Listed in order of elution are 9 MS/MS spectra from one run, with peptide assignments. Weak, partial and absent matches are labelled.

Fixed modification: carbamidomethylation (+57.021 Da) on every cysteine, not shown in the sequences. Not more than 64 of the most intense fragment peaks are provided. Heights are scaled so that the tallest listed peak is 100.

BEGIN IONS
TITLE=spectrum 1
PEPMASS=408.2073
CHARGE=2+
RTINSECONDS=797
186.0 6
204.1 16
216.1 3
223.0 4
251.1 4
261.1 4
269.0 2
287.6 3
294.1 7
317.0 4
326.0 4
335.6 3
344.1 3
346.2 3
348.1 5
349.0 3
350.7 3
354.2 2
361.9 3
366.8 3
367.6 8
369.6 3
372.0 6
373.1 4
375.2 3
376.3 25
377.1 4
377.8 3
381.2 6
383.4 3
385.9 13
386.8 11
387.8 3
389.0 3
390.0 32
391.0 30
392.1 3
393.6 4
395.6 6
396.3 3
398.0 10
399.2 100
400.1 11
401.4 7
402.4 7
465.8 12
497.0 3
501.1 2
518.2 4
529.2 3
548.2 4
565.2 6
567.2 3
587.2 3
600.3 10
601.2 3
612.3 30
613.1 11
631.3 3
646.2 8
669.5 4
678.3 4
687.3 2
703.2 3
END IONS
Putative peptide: HIM[+15.9949]VDGK [80%]
Peaks accounted for:
m/z 204.1: y2
m/z 223.0: a2
m/z 251.1: b2
m/z 398.0: b3
m/z 399.2: parent-H2O++
m/z 565.2: y5
m/z 612.3: b5
m/z 613.1: b5 13C
m/z 678.3: y6

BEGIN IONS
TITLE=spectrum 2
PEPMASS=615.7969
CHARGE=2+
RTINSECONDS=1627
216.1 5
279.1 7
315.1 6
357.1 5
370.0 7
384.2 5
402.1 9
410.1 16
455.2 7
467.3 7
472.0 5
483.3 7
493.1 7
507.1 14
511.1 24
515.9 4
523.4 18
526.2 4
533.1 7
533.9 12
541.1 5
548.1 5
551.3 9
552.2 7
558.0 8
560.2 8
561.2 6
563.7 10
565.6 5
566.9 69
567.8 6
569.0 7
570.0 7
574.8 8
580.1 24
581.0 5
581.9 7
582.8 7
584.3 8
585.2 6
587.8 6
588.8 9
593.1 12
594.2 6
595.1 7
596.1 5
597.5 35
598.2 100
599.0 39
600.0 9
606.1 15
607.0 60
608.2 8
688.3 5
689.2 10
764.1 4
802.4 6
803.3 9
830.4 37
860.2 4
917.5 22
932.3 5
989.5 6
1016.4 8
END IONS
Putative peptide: no confident match

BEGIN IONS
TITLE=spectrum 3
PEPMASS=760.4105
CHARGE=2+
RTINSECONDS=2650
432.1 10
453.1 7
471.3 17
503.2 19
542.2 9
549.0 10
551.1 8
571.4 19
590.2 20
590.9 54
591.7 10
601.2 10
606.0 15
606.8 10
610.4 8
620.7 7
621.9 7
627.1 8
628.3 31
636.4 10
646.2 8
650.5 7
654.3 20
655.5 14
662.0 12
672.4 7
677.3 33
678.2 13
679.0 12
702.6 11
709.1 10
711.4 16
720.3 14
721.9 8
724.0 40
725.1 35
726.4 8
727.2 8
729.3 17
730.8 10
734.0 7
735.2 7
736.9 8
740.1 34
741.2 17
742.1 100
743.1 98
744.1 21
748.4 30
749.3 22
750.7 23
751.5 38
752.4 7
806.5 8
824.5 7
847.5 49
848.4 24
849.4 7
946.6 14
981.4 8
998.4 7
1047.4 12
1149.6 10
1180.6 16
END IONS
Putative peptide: LGTVTTVVASSADAAR with an M+1 precursor [90%]
Modifications: none
Calculated mass: 1517.8049 Da
Peaks accounted for:
m/z 432.1: y4
m/z 503.2: y5
m/z 590.2: y6
m/z 654.3: b7-H2O
m/z 672.4: b7
m/z 677.3: y7
m/z 678.2: y7 13C
m/z 748.4: y8
m/z 824.5: b9-H2O
m/z 847.5: y9
m/z 848.4: y9 13C
m/z 946.6: y10
m/z 998.4: b11-H2O
m/z 1047.4: y11

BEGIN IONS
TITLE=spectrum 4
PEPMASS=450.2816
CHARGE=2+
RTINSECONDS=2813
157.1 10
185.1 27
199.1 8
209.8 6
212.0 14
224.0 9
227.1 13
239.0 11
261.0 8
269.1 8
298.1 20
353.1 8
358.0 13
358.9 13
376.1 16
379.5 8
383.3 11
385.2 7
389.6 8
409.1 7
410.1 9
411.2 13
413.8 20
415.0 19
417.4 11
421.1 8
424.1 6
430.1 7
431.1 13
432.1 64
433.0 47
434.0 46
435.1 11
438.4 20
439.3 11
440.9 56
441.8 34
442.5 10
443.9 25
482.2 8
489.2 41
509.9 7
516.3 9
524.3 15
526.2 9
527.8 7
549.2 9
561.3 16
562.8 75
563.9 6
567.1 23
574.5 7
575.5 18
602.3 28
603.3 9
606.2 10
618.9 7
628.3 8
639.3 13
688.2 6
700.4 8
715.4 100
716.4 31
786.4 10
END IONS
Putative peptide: IALLLDNK [90%]
Modifications: none
Calculated mass: 898.5488 Da
Peaks accounted for:
m/z 157.1: a2
m/z 185.1: b2
m/z 261.0: y2
m/z 298.1: b3
m/z 376.1: y3
m/z 383.3: a4
m/z 411.2: b4
m/z 440.9: parent-H2O++
m/z 489.2: y4
m/z 524.3: b5
m/z 602.3: y5
m/z 603.3: y5 13C
m/z 639.3: b6
m/z 715.4: y6
m/z 716.4: y6 13C
m/z 786.4: y7

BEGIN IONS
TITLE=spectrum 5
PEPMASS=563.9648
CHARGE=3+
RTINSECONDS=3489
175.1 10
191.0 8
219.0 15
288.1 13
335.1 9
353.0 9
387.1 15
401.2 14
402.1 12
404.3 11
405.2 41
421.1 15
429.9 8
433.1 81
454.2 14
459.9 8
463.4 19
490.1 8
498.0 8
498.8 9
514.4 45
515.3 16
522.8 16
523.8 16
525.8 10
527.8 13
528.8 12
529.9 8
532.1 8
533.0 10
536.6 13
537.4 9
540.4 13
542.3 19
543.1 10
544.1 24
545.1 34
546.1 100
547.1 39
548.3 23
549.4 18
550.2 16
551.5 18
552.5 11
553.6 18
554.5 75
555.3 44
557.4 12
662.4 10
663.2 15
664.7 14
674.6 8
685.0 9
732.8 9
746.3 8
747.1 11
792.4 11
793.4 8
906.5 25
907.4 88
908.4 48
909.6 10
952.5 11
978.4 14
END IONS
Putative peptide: no reliable match

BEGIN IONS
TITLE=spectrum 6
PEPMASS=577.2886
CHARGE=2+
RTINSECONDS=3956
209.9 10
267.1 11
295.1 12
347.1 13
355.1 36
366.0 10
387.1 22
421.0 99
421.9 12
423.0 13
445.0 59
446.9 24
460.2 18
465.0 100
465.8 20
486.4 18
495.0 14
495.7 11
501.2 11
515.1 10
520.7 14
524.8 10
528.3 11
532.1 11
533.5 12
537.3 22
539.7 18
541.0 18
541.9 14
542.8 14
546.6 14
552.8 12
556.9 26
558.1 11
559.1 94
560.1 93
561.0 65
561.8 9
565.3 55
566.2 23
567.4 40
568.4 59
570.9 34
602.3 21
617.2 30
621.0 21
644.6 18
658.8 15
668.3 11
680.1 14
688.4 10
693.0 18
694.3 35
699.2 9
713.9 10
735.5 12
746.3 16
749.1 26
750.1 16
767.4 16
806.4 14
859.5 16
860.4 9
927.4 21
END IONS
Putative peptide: FFLEMVPDR [80%]
Peaks accounted for:
m/z 267.1: a2
m/z 295.1: b2
m/z 387.1: y3
m/z 486.4: y4
m/z 537.3: b4
m/z 568.4: parent-H2O++
m/z 617.2: y5
m/z 668.3: b5
m/z 746.3: y6
m/z 767.4: b6
m/z 859.5: y7
m/z 860.4: y7 13C

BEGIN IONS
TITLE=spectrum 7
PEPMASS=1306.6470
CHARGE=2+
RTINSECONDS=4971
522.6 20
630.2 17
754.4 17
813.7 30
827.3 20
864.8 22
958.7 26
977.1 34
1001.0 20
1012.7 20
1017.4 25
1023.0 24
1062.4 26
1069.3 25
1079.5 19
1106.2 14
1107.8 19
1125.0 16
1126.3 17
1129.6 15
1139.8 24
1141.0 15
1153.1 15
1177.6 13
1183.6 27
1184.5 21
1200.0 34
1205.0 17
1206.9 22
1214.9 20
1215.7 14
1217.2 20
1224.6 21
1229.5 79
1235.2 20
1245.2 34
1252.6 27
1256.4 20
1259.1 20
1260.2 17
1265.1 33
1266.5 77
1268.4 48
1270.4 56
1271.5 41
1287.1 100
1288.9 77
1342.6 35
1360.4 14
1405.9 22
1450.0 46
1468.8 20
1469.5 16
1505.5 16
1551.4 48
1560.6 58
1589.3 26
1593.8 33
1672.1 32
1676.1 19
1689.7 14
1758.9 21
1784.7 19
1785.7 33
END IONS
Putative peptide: not identified

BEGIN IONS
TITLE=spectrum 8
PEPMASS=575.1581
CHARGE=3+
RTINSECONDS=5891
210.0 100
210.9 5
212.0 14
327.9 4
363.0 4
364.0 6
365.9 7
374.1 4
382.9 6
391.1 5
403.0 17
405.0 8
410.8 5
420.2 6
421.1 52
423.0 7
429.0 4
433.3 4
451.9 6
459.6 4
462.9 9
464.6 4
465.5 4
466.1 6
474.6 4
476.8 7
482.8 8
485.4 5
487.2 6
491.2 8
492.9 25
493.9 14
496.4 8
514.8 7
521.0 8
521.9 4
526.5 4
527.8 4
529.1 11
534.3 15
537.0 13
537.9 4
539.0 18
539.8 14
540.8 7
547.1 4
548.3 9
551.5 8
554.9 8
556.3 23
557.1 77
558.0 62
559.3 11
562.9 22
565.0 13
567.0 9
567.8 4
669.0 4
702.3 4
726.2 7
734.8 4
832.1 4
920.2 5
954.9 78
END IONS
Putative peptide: no confident match

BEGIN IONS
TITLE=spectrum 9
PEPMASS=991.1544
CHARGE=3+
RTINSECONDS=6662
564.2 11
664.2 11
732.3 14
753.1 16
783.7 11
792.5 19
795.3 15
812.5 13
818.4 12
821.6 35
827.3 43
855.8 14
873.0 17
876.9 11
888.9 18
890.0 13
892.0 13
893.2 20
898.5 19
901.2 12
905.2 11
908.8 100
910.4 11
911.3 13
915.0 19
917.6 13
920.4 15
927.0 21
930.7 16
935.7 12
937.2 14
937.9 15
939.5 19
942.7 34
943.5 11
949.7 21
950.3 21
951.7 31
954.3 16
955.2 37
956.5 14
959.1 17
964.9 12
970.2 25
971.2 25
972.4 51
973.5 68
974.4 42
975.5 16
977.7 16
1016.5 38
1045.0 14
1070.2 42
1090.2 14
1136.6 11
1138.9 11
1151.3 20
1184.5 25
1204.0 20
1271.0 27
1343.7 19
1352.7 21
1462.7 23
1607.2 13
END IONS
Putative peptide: no confident match

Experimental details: Proteins were digested with trypsin. The spectra were recorded with CID fragmentation. Fragment tolerance: 0.5 m/z.